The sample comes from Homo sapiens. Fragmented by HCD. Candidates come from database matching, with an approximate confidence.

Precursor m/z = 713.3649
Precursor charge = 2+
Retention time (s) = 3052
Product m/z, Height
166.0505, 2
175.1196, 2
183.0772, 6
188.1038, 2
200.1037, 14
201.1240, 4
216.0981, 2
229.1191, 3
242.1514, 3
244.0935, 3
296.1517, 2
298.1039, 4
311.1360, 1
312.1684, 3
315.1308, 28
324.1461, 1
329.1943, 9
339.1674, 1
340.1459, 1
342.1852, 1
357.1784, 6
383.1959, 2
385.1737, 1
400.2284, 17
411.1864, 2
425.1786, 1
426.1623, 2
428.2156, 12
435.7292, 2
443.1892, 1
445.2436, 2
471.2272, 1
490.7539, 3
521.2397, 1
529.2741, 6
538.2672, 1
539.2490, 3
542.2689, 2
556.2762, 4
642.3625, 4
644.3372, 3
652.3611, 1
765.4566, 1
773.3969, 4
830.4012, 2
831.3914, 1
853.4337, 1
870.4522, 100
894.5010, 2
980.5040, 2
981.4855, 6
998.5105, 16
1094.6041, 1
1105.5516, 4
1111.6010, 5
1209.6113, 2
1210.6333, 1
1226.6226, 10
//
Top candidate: AQDLQPMLEAPGR
ID confidence: very high
Modifications: none | Intensity explained: 87% | Backbone bonds with an ion: 10 of 12 | Protein's organism: Homo sapiens | Measured neutral mass: 1424.715 Da | Order not shown by the fragments: A1-Q2, P11-G12
Ion assignments:
175.1196 → y1
183.0772 → b2-NH3
200.1037 → b2
201.1240 → int DL-CO
216.0981 → int QD-CO
229.1191 → int DL
242.1514 → int LQ
244.0935 → int QD
298.1039 → b3-NH3
312.1684 → y3-NH3
315.1308 → b3
329.1943 → y3
342.1852 → int PML
357.1784 → int QDL
400.2284 → y4
411.1864 → b4-NH3
428.2156 → b4
435.7292 → y8^2+
471.2272 → int PMLE
490.7539 → y9-H2O^2+
529.2741 → y5
538.2672 → b5-H2O
539.2490 → b5-NH3
542.2689 → int PMLEA
556.2762 → b5
642.3625 → y6
773.3969 → y7
853.4337 → y8-NH3
870.4522 → y8
980.5040 → y9-H2O
981.4855 → y9-NH3
998.5105 → y9
1111.6010 → y10
1226.6226 → y11